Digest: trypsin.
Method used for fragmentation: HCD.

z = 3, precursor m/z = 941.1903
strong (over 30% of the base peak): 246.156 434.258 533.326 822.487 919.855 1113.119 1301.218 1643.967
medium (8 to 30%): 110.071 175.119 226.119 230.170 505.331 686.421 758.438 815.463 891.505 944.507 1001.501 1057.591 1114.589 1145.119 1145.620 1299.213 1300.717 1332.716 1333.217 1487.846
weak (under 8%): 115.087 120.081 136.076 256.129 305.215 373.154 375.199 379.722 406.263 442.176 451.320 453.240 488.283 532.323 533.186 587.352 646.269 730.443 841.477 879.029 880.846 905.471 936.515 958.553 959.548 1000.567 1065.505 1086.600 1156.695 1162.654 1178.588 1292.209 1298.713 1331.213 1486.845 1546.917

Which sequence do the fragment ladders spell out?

Precursor (3+) at m/z 941.1903: neutral mass 2820.549 Da.

Reading from the C-terminal end, the y series starts at water plus a proton (19.018):
y1 175.119: +156.101 = R
y2 246.156: +71.037 = A
y3 375.199: +129.043 = E
y4 488.283: +113.084 = L/I
y5 587.352: +99.069 = V
y6 686.421: +99.069 = V
y7 815.463: +129.042 = E
y8 944.507: +129.044 = E
y9 1057.591: +113.084 = L/I
y11 1546.917: +489.326 = possibly G + K(+304.21)
y12 1643.967: +97.050 = P
Difference between MH+ and the last y ion: 1177.59 = residues not identified by this step

Beginning at a proton (1.007), read the b ions from the N-terminus:
b1 434.258: +433.251 = E with the terminal +304.21
b2 533.326: +99.068 = V
b4 758.438: +225.112 = possibly P + Q
b5 905.471: +147.033 = M(+15.99)
b6 1065.505: +160.034 = C(+57.02)
b7 1178.588: +113.083 = L/I

Together the steps give [TMTpro]-EV[225.112]M[Oxidation]C[Carbamidomethyl]LP[489.326]LEEVVLEAR, with each open stretch written as its mass. Mass does not tell L from I, so L stands for either.

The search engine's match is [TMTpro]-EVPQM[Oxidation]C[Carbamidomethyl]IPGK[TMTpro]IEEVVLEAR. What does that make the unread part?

PQ accounts for the 225.112 gap (calc. 225.111).
GK[TMTpro] accounts for the 489.326 gap (calc. 489.324).
Its calculated mass is 2820.537 Da, and the precursor gives 2820.549.

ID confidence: high
Interpreted peaks: y1 175.119; internal-PQ 226.119; y2 246.156; whole tag 305.215; internal-PQM[Oxidation] 373.154; y3 375.199; a1 406.263; b1 434.258; y4 488.283; a2 505.331; internal-PQM[Oxidation]C[Carbamidomethyl] 533.186; b2 533.326; y5 587.352; internal-PQM[Oxidation]C[Carbamidomethyl]I 646.269; y6 686.421; a4 730.443; b4 758.438; y7 815.463; y12^2 822.487; b5-CH4SO 841.477; y13^2 879.029; b5 905.471; parent-CH4SO^3 919.855; y8 944.507; internal-PGK[TMTpro]IEE 958.553; b6-CH4SO 1001.501; y9 1057.591; b6 1065.505; y17-CH4SO^2 1113.119; b7-CH4SO 1114.589; y17^2 1145.119; y17^2 13C 1145.620; b7 1178.588; y11 1546.917; y12 1643.967